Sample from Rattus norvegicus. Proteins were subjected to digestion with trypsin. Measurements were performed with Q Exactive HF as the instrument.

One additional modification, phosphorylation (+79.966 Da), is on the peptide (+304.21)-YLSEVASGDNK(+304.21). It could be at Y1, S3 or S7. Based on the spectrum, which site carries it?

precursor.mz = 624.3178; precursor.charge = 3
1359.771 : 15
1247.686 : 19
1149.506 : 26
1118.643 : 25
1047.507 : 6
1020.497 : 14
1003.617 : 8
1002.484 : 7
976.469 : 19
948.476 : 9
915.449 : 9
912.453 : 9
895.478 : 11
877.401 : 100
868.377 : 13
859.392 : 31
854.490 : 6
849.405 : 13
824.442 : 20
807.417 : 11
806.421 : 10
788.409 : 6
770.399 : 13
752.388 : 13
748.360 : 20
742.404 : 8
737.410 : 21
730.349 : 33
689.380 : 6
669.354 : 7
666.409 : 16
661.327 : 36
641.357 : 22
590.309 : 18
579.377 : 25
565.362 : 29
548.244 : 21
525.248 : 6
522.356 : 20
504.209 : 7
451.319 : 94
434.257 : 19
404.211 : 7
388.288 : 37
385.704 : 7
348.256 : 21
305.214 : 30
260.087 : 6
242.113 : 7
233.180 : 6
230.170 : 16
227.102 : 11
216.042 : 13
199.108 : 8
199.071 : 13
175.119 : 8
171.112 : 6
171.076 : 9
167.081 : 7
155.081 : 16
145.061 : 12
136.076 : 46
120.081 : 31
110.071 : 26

The modification sits at Y1, so the peptide is (+304.21)-Y(+79.97)LSEVASGDNK(+304.21). Y1, not S3, is consistent with b1 at 548.244 and b2 at 661.327. b1 at 548.244, b2 at 661.327 and b4 at 877.401 can be explained by Y1 but not by S7.

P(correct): 99%
Peak assignments:
- 136.076: imm(Y)
- 145.061: internal SG
- 171.112: internal VA
- 216.042: imm(Y(ph))
- 260.087: internal SGD
- 305.214: whole tag
- 404.211: y5-NH3^2
- 451.319: y1
- 548.244: b1
- 565.362: y2
- 661.327: b2
- 730.349: b3-H2O
- 737.410: y4
- 748.360: b3
- 807.417: y5-NH3
- 824.442: y5
- 849.405: a4
- 859.392: b4-H2O
- 877.401: b4
- 895.478: y6
- 948.476: a5
- 976.469: b5
- 1047.507: b6